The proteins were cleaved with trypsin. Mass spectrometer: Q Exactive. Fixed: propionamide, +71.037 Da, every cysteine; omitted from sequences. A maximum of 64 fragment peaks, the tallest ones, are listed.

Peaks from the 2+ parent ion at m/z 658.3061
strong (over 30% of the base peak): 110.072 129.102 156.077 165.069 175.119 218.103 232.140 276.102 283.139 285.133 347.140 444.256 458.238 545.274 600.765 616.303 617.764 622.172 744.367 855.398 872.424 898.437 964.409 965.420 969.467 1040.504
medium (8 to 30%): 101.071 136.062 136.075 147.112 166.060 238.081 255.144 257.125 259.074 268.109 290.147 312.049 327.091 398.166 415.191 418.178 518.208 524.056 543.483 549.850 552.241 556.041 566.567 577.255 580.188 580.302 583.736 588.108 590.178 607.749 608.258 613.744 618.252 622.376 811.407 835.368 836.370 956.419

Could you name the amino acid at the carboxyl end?
It is histidine (H).

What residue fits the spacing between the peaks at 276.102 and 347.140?
The residue mass of alanine (A) is 71.037, which matches the gap of 71.038.

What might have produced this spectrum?
M[+15.9949]QAASGQLQQTH (almost certain)

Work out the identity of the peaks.
101.071 imm. Q | 110.072 imm. H | 156.077 y1 | 257.125 y2 | 259.074 b2-NH3 | 276.102 b2 | 283.139 b3-CH4SO | 347.140 b3 | 418.178 b4 | 811.407 y7 | 898.437 y8 | 969.467 y9 | 1040.504 y10